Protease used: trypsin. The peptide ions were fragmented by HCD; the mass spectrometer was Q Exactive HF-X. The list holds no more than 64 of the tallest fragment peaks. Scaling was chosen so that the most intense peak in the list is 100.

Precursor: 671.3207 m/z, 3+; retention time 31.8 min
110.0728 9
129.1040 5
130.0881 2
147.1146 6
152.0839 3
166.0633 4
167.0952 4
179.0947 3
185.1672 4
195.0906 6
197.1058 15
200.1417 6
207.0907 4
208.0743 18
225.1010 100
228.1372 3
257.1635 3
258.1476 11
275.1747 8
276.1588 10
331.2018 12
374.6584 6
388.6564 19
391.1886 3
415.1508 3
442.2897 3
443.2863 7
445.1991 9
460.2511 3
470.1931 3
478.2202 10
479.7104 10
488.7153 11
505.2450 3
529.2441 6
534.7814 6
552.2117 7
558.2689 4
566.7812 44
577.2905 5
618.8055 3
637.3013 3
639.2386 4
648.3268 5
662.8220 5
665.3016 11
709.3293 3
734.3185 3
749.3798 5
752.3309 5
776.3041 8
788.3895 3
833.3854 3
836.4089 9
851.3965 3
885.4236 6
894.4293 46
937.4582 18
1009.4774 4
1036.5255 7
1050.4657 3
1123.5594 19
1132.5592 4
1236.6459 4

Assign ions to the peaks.
225.10 = b2, 894.43 = y17++, 1123.56 = y11, 388.66 = b7++, 937.46 = y9, 197.11 = a2, 665.30 = internal PDSDHL, 258.15 = y2-H2O, 488.72 = b9++, 479.71 = b9-H2O++, 478.22 = y4, 276.16 = y2, 836.41 = y8, 110.07 = immonium H, 445.20 = b8++, 776.30 = b7, 552.21 = internal PDSDH, 1036.53 = y10, 147.11 = y1, 529.24 = b10-H2O++, 885.42 = y17-H2O++, 577.29 = y5, 129.10 = y1-H2O, 648.33 = y6, 749.38 = y7, 1236.65 = y12, 639.24 = b6, 207.09 = b2-H2O, 391.19 = y3, 415.15 = internal PDSD, 788.39 = y15++, 709.33 = b14-H2O++, 130.09 = y1-NH3

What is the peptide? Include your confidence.
SHPDSDHLSVTSTAVSDEK
Assignment confidence: 0.99

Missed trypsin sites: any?
No missed cleavages.